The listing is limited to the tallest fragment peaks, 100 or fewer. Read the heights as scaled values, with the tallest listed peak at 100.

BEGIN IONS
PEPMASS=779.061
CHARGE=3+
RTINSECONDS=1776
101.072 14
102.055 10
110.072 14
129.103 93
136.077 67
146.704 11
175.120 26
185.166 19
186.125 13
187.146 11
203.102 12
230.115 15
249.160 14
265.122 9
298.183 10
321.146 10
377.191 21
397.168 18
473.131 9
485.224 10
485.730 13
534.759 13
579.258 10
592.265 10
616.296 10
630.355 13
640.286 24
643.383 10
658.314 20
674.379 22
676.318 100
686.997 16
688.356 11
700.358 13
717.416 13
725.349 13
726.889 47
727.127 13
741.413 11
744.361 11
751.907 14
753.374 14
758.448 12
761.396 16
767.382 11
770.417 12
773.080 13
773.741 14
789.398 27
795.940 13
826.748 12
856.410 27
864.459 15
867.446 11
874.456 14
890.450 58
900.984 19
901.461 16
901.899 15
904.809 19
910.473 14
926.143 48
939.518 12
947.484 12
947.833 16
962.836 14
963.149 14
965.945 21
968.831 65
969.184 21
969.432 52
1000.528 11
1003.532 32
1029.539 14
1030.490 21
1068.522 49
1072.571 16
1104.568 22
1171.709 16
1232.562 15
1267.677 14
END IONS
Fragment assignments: 579.258 [y(5)], 676.318 [y(6) +P], 789.398 [y(7) +L], 890.450 [y(8) +T], 1003.532 [y(9) +L], 1104.568 [y(10) +T], 640.286 [b(5)], 753.374 [b(6) +L], 377.191 [b(6)++], 969.432 [b(8) +TD], 485.224 [b(8)++], 1068.522 [b(9) +V], 534.759 [b(9)++], 616.296 [b(10)++ +Y], 129.103 [y(1)-H2O], 658.314 [y(6)-H2O], 397.168 [b(3)-H2O], 101.072 [immonium Q], 102.055 [immonium E], 110.072 [immonium H], 136.077 [immonium Y]
Ranked matches:
  HYNPQLTDVYTLTLPESTDK	99%
Monoisotopic mass: 2334.1380 Da
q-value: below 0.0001
From protein: Quinonprotein alcohol dehydrogenase-like superfamily (DEACI_2537, A0A8S0XXM2)
Residues: 206-225
Taxon: Acididesulfobacillus acetoxydans
Precursor neutral mass: 2334.161 Da
Stretches of unproven order: H1-Q5, T7-D8, E16-K20

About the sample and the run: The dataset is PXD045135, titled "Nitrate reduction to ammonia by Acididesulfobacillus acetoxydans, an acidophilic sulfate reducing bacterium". The biological material was derived from Acididesulfobacillus acetoxydans. Sample conditions: strain: DSM 29876; material: cells; medium: anoxic basal medium with glycerol and yeast extract; time: mid-exponential phase; treatment: nitrate as electron acceptor (20 mM nitrate). The proteins underwent trypsin digestion. Instrument: Orbitrap Exploris 480 (fragmentation by HCD).